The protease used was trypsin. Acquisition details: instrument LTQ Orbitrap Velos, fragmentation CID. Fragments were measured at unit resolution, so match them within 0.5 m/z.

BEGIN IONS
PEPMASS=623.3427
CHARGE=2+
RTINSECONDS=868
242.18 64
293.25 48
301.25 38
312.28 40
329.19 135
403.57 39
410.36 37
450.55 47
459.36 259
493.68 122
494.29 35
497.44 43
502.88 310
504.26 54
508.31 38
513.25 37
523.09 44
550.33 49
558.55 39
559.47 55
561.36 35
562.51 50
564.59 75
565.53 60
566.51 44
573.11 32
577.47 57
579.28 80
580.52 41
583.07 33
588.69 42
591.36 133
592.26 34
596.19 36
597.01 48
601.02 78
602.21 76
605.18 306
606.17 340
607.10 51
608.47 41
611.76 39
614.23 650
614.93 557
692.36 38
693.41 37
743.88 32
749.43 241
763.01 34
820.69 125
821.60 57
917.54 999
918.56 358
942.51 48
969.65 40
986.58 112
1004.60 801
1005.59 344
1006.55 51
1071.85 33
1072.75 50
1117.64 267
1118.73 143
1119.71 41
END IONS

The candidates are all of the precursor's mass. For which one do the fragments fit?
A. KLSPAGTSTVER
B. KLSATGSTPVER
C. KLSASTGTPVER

The answer is A, KLSPAGTSTVER. Count the b and y ions that match: 18 for A, 13 for B and 13 for C.

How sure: 99%
Labelled peaks:
- 242.18: b2
- 301.25: a3
- 312.28: b3-NH3
- 329.19: b3
- 459.36: y9++
- 497.44: b5
- 502.88: y10++
- 504.26: y4
- 559.47: y11++
- 591.36: y5
- 592.26: y5 13C
- 614.23: precursor-H2O++
- 692.36: y6
- 749.43: y7
- 917.54: y9
- 918.56: y9 13C
- 942.51: b10
- 986.58: y10-H2O
- 1004.60: y10
- 1005.59: y10 13C
- 1117.64: y11
- 1118.73: y11 13C